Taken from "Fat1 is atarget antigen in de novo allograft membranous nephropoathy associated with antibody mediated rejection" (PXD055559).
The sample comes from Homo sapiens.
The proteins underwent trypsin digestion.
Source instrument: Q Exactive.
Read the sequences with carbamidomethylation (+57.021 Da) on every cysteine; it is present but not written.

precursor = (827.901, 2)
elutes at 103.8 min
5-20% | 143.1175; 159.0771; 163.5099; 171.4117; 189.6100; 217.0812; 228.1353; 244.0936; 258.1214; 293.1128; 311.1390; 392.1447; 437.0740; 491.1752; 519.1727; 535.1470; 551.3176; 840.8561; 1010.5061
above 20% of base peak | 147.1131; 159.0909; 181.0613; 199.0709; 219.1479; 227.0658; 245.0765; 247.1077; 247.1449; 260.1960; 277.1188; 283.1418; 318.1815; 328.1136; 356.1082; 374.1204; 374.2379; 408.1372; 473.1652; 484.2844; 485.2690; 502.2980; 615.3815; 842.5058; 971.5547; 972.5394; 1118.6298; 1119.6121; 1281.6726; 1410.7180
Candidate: EDEYFENIIQNLK
Est. probability: 0.99
Calculated mass: 1653.7886 Da
Share of listed intensity explained: 65%
Cleavages seen: 10 of 12
Protein match: Neprilysin (MME, P08473)
Protein's organism: Homo sapiens
Peak identities:
- 147.11: y1
- 217.08: a2
- 227.07: b2-H2O
- 228.14: int(NI)
- 244.09: int(EN)
- 245.08: b2
- 260.20: y2
- 277.12: int(FE)
- 283.14: int(YF-CO)
- 293.11: int(EY)
- 311.14: int(YF)
- 356.11: b3-H2O
- 374.12: b3
- 374.24: y3
- 408.14: int(DEY)
- 484.28: y4-H2O
- 485.27: y4-NH3
- 502.30: y4
- 519.17: b4-H2O
- 615.38: y5
- 842.51: y7
- 971.55: y8
- 1118.63: y9
- 1281.67: y10
- 1410.72: y11